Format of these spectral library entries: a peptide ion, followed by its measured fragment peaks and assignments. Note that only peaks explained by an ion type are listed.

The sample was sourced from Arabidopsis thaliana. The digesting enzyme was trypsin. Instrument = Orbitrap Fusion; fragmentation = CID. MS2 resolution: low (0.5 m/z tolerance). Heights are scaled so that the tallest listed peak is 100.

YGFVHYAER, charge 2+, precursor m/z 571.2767
[368.12, 23%] (b3); [461.27, 33%] (y7++); [538.21, 31%] (y4); [562.28, 100%] (precursor-H2O++);
[604.34, 16%] (b5); [675.34, 63%] (y5); [676.30, 13%] (y5 isotope); [767.21, 12%] (b6);
[774.49, 25%] (y6)
How sure: 99%

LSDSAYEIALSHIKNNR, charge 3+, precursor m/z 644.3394
[328.20, 16%] (y8+++); [491.57, 12%] (y8++); [583.32, 19%] (y10++); [729.37, 71%] (y12++);
[764.86, 20%] (b14++ or y13++); [808.92, 33%] (y14++); [866.38, 100%] (y15++); [909.45, 42%] (y16++)
How sure: 99%